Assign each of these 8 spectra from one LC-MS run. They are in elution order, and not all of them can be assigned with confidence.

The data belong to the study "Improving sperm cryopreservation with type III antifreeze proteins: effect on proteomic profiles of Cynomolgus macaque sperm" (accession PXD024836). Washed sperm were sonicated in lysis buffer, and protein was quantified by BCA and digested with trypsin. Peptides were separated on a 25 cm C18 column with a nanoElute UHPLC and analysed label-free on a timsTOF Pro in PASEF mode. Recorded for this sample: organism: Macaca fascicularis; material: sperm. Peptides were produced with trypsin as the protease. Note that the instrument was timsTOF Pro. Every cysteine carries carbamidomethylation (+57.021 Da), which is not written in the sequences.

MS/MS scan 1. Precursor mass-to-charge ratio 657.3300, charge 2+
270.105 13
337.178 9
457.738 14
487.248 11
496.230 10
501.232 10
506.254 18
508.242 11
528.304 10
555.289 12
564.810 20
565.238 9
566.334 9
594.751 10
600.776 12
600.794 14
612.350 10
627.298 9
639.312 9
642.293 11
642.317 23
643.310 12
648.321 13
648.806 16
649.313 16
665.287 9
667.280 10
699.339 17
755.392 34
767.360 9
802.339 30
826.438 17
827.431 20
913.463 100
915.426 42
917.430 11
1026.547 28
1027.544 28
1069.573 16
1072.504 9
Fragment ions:
| m/z | ion |
|---|---|
| 270.105 | b3-H2O |
| 487.248 | y4-H2O |
| 555.289 | y10-H2O²⁺ |
| 642.317 | y5 |
| 648.321 | p-H2O²⁺ |
| 648.806 | p-NH3²⁺ |
| 649.313 | p-NH3²⁺ 13C |
| 755.392 | y6 |
| 826.438 | y7 |
| 913.463 | y8 |
| 1026.547 | y9 |
| 1027.544 | y9 13C |
What it could be:
* N(deam)ATLSALHEQTK	85%
Stretches of unproven order: N1-T3, H8-K12

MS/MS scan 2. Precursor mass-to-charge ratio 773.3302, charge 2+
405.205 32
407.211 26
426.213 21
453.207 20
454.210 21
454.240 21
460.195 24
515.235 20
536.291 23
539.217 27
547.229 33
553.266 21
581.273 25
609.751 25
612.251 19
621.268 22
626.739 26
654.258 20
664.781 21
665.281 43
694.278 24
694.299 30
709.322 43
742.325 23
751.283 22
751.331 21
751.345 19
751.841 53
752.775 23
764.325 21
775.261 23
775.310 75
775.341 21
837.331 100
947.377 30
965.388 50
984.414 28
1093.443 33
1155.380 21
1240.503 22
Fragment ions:
| m/z | ion |
|---|---|
| 405.205 | y4 |
| 453.207 | b4 |
| 547.229 | y10²⁺ |
| 612.251 | y11-NH3²⁺ |
| 665.281 | y6 |
| 709.322 | b6 |
| 764.325 | p-H2O²⁺ |
| 837.331 | y8 |
| 947.377 | y9-H2O |
| 965.388 | y9 |
| 1093.443 | y10 |
| 1240.503 | y11 |
What it could be:
* AAYFQQGDMESNGK	90%
Termini: one end was not made by the enzyme; Stretches of unproven order: A1-Y3, G7-D8, M9-E10, S11-K14

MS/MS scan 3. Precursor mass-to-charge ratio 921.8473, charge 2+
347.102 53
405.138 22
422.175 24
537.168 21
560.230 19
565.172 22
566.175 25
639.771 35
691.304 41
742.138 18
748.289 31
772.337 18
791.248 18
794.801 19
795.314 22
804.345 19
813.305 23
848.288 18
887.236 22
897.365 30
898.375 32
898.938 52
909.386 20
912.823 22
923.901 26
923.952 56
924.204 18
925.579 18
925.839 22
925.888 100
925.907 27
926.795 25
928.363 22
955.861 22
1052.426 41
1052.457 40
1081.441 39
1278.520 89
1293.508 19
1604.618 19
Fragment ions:
| m/z | ion |
|---|---|
| 405.138 | b4 |
| 565.172 | b5 |
| 639.771 | y11²⁺ |
| 748.289 | y13²⁺ |
| 791.248 | b7 |
| 848.288 | b8 |
| 912.823 | p-H2O²⁺ |
| 1052.426 | y9 |
| 1278.520 | y11 |
What it could be:
* SMEGCPEGTTEEMCPK	75%

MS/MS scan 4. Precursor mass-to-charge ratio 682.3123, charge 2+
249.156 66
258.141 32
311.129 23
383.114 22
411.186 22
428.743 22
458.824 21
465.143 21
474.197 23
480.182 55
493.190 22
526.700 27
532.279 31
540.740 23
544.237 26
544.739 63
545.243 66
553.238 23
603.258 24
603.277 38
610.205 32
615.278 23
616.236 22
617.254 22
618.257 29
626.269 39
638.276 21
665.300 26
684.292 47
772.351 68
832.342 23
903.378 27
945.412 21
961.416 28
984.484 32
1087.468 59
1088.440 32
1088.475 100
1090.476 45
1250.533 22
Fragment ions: none made
What it could be: unknown

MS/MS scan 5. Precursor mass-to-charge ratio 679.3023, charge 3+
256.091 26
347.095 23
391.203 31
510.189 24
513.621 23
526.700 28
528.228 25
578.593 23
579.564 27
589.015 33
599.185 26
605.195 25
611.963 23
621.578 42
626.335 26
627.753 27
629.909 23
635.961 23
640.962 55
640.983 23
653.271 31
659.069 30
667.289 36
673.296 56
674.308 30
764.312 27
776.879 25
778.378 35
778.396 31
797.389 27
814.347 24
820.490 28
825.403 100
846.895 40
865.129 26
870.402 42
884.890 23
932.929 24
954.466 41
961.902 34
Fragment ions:
| m/z | ion |
|---|---|
| 599.185 | b5 |
| 673.296 | p-H2O³⁺ |
| 776.879 | y14²⁺ |
| 825.403 | y7 |
What it could be:
* DCAHDSTKPAQSSLYEAR	60%

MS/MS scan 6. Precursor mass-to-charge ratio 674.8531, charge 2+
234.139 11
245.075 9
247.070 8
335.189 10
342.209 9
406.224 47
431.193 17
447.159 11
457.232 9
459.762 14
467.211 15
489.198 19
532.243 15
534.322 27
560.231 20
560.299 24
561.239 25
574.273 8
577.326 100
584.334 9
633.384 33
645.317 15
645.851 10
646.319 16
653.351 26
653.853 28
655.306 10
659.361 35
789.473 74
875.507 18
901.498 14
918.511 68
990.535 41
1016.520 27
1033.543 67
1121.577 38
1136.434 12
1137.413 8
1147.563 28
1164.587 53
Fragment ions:
| m/z | ion |
|---|---|
| 234.139 | y2 |
| 245.075 | int. DE |
| 247.070 | int. MD |
| 335.189 | y3 |
| 342.209 | int. VK(carb)A |
| 406.224 | y4 |
| 431.193 | b4 |
| 459.762 | y8²⁺ |
| 489.198 | int. LMDE |
| 560.231 | b5 |
| 560.299 | y5-NH3 |
| 574.273 | y10-NH3²⁺ |
| 577.326 | y5 |
| 655.306 | b6-H2O |
| 659.361 | y6-NH3 |
| 789.473 | y7 |
| 901.498 | y8-NH3 |
| 918.511 | y8 |
| 1016.520 | y9-NH3 |
| 1033.543 | y9 |
| 1147.563 | y10-NH3 |
| 1164.587 | y10 |
What it could be:
* ALMDEIVK(carb)ATSK	90%
Stretches of unproven order: A1-L2, I6-V7, S11-K12

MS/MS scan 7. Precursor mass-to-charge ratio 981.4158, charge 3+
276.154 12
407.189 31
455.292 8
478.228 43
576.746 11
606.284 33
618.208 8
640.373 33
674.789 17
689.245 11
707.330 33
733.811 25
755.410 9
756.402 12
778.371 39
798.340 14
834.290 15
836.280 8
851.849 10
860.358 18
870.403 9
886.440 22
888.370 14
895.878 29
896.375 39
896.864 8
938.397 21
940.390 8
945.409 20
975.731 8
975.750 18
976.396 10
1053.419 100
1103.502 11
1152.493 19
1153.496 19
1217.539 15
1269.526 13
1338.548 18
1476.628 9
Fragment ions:
| m/z | ion |
|---|---|
| 276.154 | y2 |
| 407.189 | y3 |
| 455.292 | b4 |
| 478.228 | y4 |
| 576.746 | y10²⁺ |
| 606.284 | y5 |
| 640.373 | b6 |
| 674.789 | b12²⁺ |
| 707.330 | y6 |
| 733.811 | y13²⁺ |
| 778.371 | y7 |
| 851.849 | b15-NH3²⁺ |
| 860.358 | b15²⁺ |
| 886.440 | b8 |
| 895.878 | b16²⁺ |
| 896.375 | b16²⁺ 13C |
| 938.397 | y8 |
| 945.409 | b17²⁺ |
| 975.750 | p-NH3³⁺ |
| 976.396 | y17-H2O²⁺ |
| 1053.419 | y9 |
| 1152.493 | y10 |
| 1153.496 | y10 13C |
| 1217.539 | b11 |
| 1338.548 | y12 |
| 1476.628 | b13 |
What it could be:
* AVIK(carb)NADMSEDMQQDAVDCATQAMEK	75%
* (carb)-AVIKNADMSEDMQQDAVDCATQAMEK	10%

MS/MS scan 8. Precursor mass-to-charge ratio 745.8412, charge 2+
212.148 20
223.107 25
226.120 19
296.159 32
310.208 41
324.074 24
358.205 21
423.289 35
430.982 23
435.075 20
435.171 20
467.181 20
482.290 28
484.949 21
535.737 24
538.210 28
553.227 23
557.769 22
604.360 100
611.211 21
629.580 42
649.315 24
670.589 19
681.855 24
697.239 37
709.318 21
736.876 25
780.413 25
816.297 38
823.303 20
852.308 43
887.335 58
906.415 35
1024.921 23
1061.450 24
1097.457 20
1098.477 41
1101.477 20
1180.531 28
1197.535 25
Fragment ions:
| m/z | ion |
|---|---|
| 223.107 | a2 |
| 604.360 | y5 |
| 697.239 | b6-H2O |
| 816.297 | b7 |
| 887.335 | b8 |
| 1097.457 | b10 |
What it could be:
* SYDSDFTAPLVLY	35%